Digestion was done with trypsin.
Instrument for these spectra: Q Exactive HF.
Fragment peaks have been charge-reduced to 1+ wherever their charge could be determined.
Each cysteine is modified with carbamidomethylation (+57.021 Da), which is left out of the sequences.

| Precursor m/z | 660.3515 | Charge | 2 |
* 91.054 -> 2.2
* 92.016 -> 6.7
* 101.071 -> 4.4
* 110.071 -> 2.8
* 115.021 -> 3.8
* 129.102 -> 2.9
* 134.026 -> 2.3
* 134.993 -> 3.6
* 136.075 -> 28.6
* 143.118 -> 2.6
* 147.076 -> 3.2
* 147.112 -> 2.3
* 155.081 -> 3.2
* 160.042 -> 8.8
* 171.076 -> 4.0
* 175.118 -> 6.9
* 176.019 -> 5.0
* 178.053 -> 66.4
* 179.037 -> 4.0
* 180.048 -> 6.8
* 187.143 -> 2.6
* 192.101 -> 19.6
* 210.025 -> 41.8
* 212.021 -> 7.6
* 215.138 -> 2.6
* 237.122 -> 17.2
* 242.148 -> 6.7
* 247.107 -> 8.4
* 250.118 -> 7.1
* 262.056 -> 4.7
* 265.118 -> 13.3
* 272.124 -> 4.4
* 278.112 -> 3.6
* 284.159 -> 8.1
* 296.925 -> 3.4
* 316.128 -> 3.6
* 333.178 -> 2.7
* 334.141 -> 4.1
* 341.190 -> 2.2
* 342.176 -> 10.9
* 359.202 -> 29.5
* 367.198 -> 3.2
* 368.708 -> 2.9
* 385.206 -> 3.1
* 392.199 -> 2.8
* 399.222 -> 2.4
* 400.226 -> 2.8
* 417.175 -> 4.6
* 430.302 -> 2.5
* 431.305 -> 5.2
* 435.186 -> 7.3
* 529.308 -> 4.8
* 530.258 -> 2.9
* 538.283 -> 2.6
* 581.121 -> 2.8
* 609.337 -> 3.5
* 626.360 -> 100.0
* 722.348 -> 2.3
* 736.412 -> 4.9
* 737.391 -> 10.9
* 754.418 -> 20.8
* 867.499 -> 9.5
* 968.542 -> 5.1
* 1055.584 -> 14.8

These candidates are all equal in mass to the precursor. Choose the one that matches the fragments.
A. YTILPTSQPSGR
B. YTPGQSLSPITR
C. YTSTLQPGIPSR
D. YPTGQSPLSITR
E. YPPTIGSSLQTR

Best fit: C
Number of matched b and y ions: 3 for A, 3 for B, 9 for C, 1 for D and 1 for E.

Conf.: secure, 99%
Peak assignments:
101.071,Q immonium
136.075,Y immonium
155.081,internal-PG
175.118,y1
187.143,internal-TL-CO
215.138,internal-TL
237.122,a2
242.148,internal-LQ
247.107,b2-H2O
265.118,b2
334.141,b3-H2O
341.190,y3-H2O
342.176,y3-NH3
359.202,y3
368.708,y7-H2O^2
435.186,b4-H2O
529.308,y5
609.337,y6-NH3
626.360,y6
736.412,y7-H2O
737.391,y7-NH3
754.418,y7
867.499,y8
968.542,y9
1055.584,y10